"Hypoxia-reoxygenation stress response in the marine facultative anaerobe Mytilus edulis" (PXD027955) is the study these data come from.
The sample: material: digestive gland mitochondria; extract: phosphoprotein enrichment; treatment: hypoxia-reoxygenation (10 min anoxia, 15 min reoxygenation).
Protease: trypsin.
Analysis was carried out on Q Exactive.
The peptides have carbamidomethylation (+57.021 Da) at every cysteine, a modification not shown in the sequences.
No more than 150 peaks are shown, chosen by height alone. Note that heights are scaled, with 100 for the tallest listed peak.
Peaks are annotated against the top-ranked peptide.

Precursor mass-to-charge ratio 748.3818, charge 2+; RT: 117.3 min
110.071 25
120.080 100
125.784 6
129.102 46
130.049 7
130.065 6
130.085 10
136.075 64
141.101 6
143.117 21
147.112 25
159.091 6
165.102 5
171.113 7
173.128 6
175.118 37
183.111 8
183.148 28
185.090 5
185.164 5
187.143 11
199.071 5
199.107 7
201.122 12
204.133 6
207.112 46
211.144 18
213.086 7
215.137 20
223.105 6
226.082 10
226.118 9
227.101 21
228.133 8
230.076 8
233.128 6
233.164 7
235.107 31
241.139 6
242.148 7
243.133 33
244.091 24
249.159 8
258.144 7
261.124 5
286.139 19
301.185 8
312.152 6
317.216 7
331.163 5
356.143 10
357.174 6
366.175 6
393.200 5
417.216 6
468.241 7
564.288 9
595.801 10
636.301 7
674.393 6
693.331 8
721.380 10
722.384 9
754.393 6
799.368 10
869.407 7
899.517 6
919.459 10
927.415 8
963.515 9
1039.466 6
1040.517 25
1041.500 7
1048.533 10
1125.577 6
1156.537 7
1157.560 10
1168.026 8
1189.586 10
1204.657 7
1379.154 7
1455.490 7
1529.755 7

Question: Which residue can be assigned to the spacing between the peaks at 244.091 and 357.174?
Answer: The spacing comes out at 113.083. That corresponds to leucine or isoleucine (L/I), residue mass 113.084.

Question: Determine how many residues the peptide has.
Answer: It contains 12 residues.

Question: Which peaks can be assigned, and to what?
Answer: Imm-F at 120.080, Imm-Y at 136.075, y1 at 175.118, b2-H2O at 226.082, b2 at 244.091, b3 at 357.174, y5 at 636.301, y6 at 799.368, y7 at 927.415, y8 at 1040.517

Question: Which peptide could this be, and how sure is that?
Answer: ENLVLQYAENFR (90%)

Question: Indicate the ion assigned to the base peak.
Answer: m/z 120.080 is assigned as Imm-F, that is, the immonium ion of phenylalanine.

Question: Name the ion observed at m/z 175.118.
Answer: At m/z 175.118: y1, corresponding to the last residue (R), charge 1+.

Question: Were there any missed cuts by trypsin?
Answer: No missed cleavages.

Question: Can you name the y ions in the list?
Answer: y1, y5, y6, y7 and y8.